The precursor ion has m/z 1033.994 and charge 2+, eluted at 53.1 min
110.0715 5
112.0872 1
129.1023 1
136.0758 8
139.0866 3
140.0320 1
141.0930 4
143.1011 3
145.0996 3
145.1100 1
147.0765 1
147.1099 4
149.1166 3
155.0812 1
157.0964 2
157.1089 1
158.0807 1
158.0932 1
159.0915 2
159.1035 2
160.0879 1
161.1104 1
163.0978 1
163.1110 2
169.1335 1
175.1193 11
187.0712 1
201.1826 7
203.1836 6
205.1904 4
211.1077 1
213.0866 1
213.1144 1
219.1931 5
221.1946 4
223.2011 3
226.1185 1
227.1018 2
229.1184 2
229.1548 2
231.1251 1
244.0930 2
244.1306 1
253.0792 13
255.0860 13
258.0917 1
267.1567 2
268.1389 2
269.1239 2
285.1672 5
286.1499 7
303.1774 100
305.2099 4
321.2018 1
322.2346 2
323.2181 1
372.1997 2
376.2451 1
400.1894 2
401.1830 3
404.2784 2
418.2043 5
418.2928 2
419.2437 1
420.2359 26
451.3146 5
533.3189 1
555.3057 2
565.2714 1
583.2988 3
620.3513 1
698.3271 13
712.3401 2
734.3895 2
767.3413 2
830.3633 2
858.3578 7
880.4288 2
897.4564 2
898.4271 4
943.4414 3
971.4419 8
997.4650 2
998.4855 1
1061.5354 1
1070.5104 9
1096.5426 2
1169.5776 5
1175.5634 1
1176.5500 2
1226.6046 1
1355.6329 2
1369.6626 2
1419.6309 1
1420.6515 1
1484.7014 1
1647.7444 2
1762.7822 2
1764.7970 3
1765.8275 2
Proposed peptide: [+304.2054]-DYDC[+57.0215]IVVGEFFN[+0.9840]QR, almost certain
Elemental formula: C85[13C]7H135N22[15N]O29S | Bonds covered: 13 of 13 | Neutral mass: 2065.973 Da
Peaks accounted for:
175.12 y1
303.18 y2
418.20 y3
565.27 y4
712.34 y5
997.47 y8
1096.54 y9
1369.66 y11
1484.70 y12
1647.74 y13
420.24 b1
583.30 b2
698.33 b3
858.36 b4
971.44 b5
1070.51 b6
1169.58 b7
1226.60 b8
1355.63 b9
1764.80 b12
157.11 y1-H2O
158.09 y1-NH3
285.17 y2-H2O
286.15 y2-NH3
401.18 y3-NH3
555.31 a2
830.36 a4
943.44 a5
129.10 internal VG-CO
157.10 internal VG
187.07 internal GE
244.09 internal N[+0.9840]Q
112.09 imm R-NH3
136.08 imm Y
305.21 whole tag

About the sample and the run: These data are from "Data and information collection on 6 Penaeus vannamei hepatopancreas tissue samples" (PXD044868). Species: Penaeus vannamei. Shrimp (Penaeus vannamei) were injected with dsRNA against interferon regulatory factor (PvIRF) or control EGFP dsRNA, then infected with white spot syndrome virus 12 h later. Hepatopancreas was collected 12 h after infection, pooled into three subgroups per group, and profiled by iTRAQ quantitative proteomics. Sample details: material: hepatopancreas; treatment: white spot syndrome virus infection; time: 12 h post infection. The digest was prepared with trypsin. MS/MS acquired on Q Exactive HF.